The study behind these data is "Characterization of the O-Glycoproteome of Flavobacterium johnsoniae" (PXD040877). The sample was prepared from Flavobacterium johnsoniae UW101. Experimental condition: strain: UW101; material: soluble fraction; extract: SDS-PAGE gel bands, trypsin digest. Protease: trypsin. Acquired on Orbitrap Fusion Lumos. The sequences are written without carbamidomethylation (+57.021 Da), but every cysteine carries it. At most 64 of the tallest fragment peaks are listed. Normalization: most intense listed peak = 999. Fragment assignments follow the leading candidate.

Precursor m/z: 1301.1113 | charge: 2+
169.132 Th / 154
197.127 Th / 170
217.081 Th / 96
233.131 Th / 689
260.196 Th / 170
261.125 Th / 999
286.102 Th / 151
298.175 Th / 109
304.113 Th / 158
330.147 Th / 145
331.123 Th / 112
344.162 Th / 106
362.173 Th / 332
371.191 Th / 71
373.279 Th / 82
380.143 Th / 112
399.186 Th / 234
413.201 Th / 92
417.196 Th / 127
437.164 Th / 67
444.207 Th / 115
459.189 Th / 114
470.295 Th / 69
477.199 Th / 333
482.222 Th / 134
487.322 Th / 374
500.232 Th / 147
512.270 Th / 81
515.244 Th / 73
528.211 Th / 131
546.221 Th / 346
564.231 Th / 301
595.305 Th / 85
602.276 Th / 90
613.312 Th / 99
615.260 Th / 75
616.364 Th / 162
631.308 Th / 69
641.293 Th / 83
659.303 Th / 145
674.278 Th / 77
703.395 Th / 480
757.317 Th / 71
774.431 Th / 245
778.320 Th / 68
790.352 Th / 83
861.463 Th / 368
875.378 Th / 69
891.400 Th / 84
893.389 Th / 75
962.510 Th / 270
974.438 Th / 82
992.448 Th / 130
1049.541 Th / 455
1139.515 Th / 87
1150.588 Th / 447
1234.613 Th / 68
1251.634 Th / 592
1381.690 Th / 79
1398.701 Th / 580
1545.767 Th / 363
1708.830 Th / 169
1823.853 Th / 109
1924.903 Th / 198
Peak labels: y2 +LK at 260.196, y3 +L at 373.279, y4 +N at 487.322, y5 +E at 616.364, y6 +S at 703.395, y7 +A at 774.431, y8 +S at 861.463, y9 +T at 962.510, y10 +S at 1049.541, y11 +T at 1150.588, y12 +T at 1251.634, y13 +F at 1398.701, y14 +F at 1545.767, y15 +Y at 1708.830, y16 +D at 1823.853, y17 +T at 1924.903, b2 +M(ox)L at 261.125, b3 +T at 362.173, b4 +D at 477.199, b5 +S at 564.231, b8 +ITD at 893.389, y4-NH3 at 470.295, y12-NH3 at 1234.613, b2-CH4SO at 197.127, b3-CH4SO at 298.175, b3-H2O at 344.162, b4-CH4SO at 413.201, b4-H2O at 459.189, b5-CH4SO at 500.232, b5-H2O at 546.221, b6-CH4SO at 613.312, b6-H2O at 659.303, b8-H2O at 875.378, b9-CH4SO at 992.448, b10-CH4SO at 1139.515, a2 at 233.131, TD internal at 217.081, TDS-H2O internal at 286.102, TDS internal at 304.113, SEN internal at 331.123, TDY internal at 380.143, LTDS internal at 417.196, SENL internal at 444.207
Likeliest peptide: M(ox)LTDSITDYFFTTSTSASENLLK 99%
Modified residues: oxidation on M1 | Monoisotopic mass: 2600.2204 Da | Mass error: -4.7 ppm | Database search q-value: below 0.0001 | Protein match: UDP-N-acetylglucosamine 2-epimerase (Fjoh_1039, A5FL47) | Taxon: Flavobacterium johnsoniae | Precursor neutral mass: 2600.208 Da | Order taken from the database: M1-L2, L22-K23